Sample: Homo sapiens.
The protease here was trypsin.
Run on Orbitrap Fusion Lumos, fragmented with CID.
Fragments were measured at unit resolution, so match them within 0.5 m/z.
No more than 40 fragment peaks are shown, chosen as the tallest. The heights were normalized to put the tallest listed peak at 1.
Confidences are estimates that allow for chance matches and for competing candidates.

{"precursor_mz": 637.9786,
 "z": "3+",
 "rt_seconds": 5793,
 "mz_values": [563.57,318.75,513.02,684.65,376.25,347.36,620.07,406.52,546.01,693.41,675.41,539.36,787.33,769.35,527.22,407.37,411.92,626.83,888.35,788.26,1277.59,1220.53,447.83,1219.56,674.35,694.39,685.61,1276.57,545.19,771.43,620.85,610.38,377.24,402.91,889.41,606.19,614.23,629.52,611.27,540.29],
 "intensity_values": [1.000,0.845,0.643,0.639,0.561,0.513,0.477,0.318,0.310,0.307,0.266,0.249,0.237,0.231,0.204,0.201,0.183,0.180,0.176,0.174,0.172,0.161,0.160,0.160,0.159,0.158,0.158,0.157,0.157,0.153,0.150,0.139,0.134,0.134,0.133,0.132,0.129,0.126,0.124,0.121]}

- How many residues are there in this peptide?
  Its length is 15 residues.

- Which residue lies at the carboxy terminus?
  The residue is lysine (K).

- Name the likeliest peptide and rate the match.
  {"DENSVELTMAEGPYK(tmt)": "99%"}

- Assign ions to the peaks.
  * 563.57 = y8++
* 318.75 = y3++
* 513.02 = y7++
* 684.65 = y10++
* 376.25 = y1
* 347.36 = y4++
* 620.07 = y9++
* 546.01 = b10++
* 693.41 = y4
* 675.41 = y4-H2O or y10-H2O++
* 539.36 = y2
* 787.33 = b7
* 527.22 = b5-H2O
* 411.92 = y5++
* 888.35 = b8
* 1219.56 = b11
* 674.35 = b6
* 694.39 = y4 M+1
* 1276.57 = b12
* 545.19 = b5
* 610.38 = b11++
* 377.24 = y1 M+1

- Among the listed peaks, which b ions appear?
  b5, b6, b7, b8, b10, b11 and b12.